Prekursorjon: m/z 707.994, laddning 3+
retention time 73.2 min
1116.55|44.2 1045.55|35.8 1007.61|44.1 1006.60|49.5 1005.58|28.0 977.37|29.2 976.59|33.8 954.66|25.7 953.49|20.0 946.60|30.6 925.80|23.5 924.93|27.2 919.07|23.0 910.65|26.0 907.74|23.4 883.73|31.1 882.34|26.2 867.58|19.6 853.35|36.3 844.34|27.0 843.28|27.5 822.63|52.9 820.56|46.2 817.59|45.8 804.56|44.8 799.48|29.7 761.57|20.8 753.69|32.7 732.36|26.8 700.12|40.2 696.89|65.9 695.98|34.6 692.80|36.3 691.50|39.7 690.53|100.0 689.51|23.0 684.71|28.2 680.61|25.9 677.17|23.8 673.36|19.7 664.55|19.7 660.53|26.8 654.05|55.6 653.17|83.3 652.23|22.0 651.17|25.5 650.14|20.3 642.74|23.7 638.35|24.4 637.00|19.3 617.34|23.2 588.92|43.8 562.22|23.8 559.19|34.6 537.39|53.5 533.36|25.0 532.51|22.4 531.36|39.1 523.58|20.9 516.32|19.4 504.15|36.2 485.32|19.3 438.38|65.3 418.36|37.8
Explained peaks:
418.36	y3 +QDR
531.36	y4 +L
660.53	y5 +E
820.56	y6 +C[+57.0215]
1006.60	y7 +W
588.92	y9++ +VA
753.69	y12++ +TVE
919.07	y15++ +TET
976.59	y16++ +D
516.32	b5
617.34	b6 +T
817.59	b8 +TV
946.60	b9 +E
1045.55	b10 +V
523.58	b10++
1116.55	b11 +A
559.19	b11++
853.35	b15++
799.48	b8-H2O
Candidates, best first:
* GLDTETTVEVAWC[+57.0215]ELQDR, 99%
PTMs: carbamidomethylation on C13; Cleavages seen: 12 of 17; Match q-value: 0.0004; Source protein: Serine/threonine-protein kinase WNK1 (Wnk1, P83741); Taxon: Mus musculus; Measured neutral mass: 2120.960 Da; Order taken from the database: G1-L2, T4-E5, T7-V8, Q16-R18

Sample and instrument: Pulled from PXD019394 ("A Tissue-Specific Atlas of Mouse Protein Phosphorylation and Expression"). Sample: Mus musculus. Experimental condition: run type: fraction series; material: brain; extract: whole proteome, in-gel tryptic digest; fraction: 2. Digestion enzyme: trypsin. MS instrument: LTQ Orbitrap | fragmentation: CID. Fragment masses are of low resolution, good to about 0.5 m/z.